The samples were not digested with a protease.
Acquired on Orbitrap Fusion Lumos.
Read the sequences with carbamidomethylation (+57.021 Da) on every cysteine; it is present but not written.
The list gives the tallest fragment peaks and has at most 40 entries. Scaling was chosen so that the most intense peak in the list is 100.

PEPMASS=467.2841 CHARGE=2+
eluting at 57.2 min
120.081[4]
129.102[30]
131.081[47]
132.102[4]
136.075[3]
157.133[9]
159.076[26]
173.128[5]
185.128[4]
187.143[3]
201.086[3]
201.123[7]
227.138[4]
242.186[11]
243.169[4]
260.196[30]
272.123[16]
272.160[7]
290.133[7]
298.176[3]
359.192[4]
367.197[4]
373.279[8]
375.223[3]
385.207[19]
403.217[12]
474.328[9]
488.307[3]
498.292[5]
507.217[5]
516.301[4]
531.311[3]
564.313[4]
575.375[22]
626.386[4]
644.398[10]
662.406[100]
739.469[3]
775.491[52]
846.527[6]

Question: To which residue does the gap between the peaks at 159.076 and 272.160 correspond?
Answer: The interval measures 113.084 and matches leucine or isoleucine (L/I), residue mass 113.084.

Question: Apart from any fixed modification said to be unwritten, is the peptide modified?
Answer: No modifications to list.

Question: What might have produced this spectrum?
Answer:
- SAISTTLKL (99%)

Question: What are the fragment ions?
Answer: a2 at 131.081, y1 at 132.102, internal AI-CO at 157.133, b2 at 159.076, internal IS-CO at 173.128, internal AI at 185.128, internal IS at 201.123, y2-H2O at 242.186, y2-NH3 at 243.169, y2 at 260.196, internal STT-H2O at 272.123, b3 at 272.160, internal STT at 290.133, b4 at 359.192, y3 at 373.279, internal ISTT at 403.217, y4 at 474.328, y5 at 575.375, y6-H2O at 644.398, y6 at 662.406, y7 at 775.491, y8 at 846.527

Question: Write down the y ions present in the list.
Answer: y1, y2, y3, y4, y5, y6, y7 and y8.